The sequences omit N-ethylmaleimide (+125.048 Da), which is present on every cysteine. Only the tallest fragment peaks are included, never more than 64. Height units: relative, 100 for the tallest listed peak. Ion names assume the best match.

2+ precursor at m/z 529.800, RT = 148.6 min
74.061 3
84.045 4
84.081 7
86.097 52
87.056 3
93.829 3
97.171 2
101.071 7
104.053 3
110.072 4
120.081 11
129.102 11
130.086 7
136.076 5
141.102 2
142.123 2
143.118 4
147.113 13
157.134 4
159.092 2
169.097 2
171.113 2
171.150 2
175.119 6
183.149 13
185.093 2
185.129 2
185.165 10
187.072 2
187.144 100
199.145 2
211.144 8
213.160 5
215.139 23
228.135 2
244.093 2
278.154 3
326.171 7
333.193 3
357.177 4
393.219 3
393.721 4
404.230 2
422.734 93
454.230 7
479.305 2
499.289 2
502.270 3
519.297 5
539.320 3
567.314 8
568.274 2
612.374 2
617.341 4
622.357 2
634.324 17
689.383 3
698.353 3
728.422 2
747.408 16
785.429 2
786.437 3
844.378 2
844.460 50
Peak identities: 147.11 [y1], 278.15 [y2], 519.30 [y4], 634.32 [y5], 747.41 [y6], 844.46 [y7], 422.73 [y7++], 215.14 [b2], 129.10 [y1-H2O], 130.09 [y1-NH3], 502.27 [y4-NH3], 74.06 [a1], 187.14 [a2], 183.15 [internal-LP-CO], 211.14 [internal-LP], 244.09 [internal-DQ], 326.17 [internal-PLD], 357.18 [internal-LDQ], 454.23 [internal-PLDQ], 567.31 [internal-PLDQL], 698.35 [internal-PLDQLM], 84.05 [imm. Q-NH3], 84.08 [imm. K-NH3], 86.10 [imm. L/I], 101.07 [imm. Q], 104.05 [imm. M]
Match: TLPLDQLMK (confidence 99%)
PTMs: none | Calculated mass: 1057.5842 Da | Intensity explained: 80% | Neutral mass: 1057.585 Da | Order not shown by the fragments: T1-L2, Q6-L7
Apparently also in the isolation window: LVATNIADPAAAAAWK/3 at m/z 528.29, with 213.16 [b2], 333.19 [y2], 404.23 [y3], 499.29 [b5], 612.37 [b6], 617.34 [y6], 785.43 [y8]

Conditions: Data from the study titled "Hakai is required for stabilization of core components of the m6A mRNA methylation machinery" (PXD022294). Sample from Drosophila melanogaster. Sample details: strain: S2R+; material: cells; genotype: control knockdown (lacZ dsRNA). Digestion of the proteins employed trypsin. Acquisition: HCD on Q Exactive Plus.